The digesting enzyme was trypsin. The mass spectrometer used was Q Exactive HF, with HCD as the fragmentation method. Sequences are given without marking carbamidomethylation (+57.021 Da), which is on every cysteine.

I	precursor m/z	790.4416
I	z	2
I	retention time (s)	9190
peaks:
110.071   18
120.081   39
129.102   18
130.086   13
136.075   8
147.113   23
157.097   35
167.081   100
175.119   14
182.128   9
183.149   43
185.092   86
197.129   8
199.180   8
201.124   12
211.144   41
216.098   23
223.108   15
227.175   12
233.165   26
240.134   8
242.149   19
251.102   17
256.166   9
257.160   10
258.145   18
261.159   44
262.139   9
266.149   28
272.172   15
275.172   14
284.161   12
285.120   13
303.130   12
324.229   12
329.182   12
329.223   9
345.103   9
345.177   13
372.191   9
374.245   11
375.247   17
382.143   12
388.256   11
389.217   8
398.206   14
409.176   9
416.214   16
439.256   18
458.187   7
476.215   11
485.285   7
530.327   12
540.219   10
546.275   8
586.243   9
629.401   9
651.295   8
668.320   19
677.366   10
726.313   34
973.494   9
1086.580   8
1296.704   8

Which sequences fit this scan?
#1 PSVPLLDNDVAALQK (almost certain)

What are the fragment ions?
129.102 = y1-H2O; 130.086 = y1-NH3; 147.113 = y1; 157.097 = a2; 167.081 = b2-H2O; 185.092 = b2; 242.149 = internal-VAA; 256.166 = a3; 257.160 = y2-H2O; 258.145 = y2-NH3; 266.149 = b3-H2O; 275.172 = y2; 284.161 = b3; 324.229 = internal-PLL; 345.103 = internal-DND; 388.256 = y3; 439.256 = internal-PLLD; 458.187 = internal-LDND; 530.327 = y5; 629.401 = y6; 973.494 = y9; 1086.580 = y10; 1296.704 = y12

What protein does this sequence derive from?
Coiled-coil flagellar protein (MBO2, Q8S4W6), residues 671 to 685.

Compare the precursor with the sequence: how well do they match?
The theoretical value, m/z 790.4381, yields a relative error of +4.4 ppm.

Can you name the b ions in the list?
b2 and b3.

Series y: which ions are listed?
y1, y2, y3, y5, y6, y9, y10 and y12.